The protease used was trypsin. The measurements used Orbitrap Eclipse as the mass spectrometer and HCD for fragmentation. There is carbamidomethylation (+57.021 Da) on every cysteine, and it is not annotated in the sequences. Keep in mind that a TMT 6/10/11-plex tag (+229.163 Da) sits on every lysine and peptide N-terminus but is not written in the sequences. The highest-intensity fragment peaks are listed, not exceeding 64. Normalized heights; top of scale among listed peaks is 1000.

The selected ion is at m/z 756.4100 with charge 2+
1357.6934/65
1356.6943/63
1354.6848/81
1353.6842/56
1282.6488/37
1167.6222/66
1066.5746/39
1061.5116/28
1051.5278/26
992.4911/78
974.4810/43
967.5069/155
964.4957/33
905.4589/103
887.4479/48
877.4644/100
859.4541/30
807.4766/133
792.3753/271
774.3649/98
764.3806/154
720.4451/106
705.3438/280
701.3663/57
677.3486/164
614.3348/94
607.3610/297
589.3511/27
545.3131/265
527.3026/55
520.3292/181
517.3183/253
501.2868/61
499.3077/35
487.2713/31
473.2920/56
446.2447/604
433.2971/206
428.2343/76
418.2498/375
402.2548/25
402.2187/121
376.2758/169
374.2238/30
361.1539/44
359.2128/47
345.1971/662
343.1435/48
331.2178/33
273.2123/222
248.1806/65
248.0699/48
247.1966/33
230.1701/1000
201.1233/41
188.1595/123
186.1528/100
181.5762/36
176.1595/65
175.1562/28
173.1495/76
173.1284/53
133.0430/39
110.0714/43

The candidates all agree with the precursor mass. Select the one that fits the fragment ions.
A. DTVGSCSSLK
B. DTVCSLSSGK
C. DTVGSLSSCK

DTVCSLSSGK, listed as B.

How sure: near certain, 99%
Assignments: 133.0430: immonium C(cam) | 173.1284: int(TV-CO) | 201.1233: int(TV) | 230.1701: intact tag | 248.0699: int(CS) | 343.1435: int(TVC-H2O) | 345.1971: b1 | 361.1539: int(TVC) | 376.2758: y1 | 418.2498: a2 | 428.2343: b2-H2O | 433.2971: y2 | 446.2447: b2 | 517.3183: a3 | 520.3292: y3 | 527.3026: b3-H2O | 545.3131: b3 | 589.3511: y4-H2O | 607.3610: y4 | 677.3486: a4 | 705.3438: b4 | 720.4451: y5 | 764.3806: a5 | 774.3649: b5-H2O | 792.3753: b5 | 807.4766: y6 | 877.4644: a6 | 887.4479: b6-H2O | 905.4589: b6 | 964.4957: a7 | 967.5069: y7 | 974.4810: b7-H2O | 992.4911: b7 | 1061.5116: b8-H2O | 1066.5746: y8 | 1167.6222: y9